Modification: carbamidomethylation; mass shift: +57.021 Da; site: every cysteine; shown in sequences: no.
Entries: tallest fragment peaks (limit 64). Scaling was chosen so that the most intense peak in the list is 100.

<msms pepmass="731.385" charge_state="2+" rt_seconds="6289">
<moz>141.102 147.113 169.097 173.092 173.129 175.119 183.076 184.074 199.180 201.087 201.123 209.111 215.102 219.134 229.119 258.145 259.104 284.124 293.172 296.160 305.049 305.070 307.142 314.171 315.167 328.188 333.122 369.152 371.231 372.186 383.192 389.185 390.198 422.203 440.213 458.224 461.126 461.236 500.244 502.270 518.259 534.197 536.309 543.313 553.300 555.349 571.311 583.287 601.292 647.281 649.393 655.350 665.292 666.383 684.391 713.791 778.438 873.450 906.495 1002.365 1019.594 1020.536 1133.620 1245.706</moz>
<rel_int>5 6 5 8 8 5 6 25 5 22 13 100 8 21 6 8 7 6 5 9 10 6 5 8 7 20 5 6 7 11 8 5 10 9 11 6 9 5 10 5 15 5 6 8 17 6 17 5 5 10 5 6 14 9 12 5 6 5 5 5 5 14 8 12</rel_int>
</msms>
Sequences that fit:
#1 EALSGLLIM(+15.99)GAGGGSL - 99%
Elemental formula: C62H108N16O22S; Protein: Amyloid beta precursor like protein 1 (Aplp1, Q03157); Location: 584-599; Protein's organism: Mus musculus; Neutral mass: 1460.755 Da; Specificity: one end was not made by the enzyme; Order not shown by the fragments: E1-A2, S4-G5, S15-L16
Explained peaks: b2 (201.087); y2 (219.134); b6-H2O (553.300); b6 (571.311); y7 (518.259); y8 (665.292); y2-H2O (201.123); b7 (684.391); y5-H2O (372.186); b5-H2O (440.213); y7-H2O (500.244); y5 (390.198); y8-H2O (647.281); b3-H2O (296.160); b7-H2O (666.383); y3-H2O (258.145); b3 (314.171); a2 (173.092); b4-H2O (383.192); a6 (543.313); internal GGGS (259.104); internal LSGL (371.231); y4-H2O (315.167); b5 (458.224); b2-H2O (183.076); y6 (461.236); internal IM(+15.99)GA (389.185); y8-CH4SO (601.292); y10-H2O (873.450); internal M(+15.99)GAG (333.122)

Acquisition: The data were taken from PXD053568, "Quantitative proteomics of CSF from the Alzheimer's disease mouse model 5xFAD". Origin (species): Mus musculus. 5 µL CSF digested with LysC/trypsin in ammonium bicarbonate with deoxycholate, reduced and alkylated, STAGE-tip C18 desalting; EASY-nLC 1000, 120 min gradient, Q Exactive HF, DDA and DIA; label-free quantification. The sample: material: cerebrospinal fluid. The protease here was trypsin. Tandem mass spectra were obtained on Q Exactive HF by means of HCD fragmentation.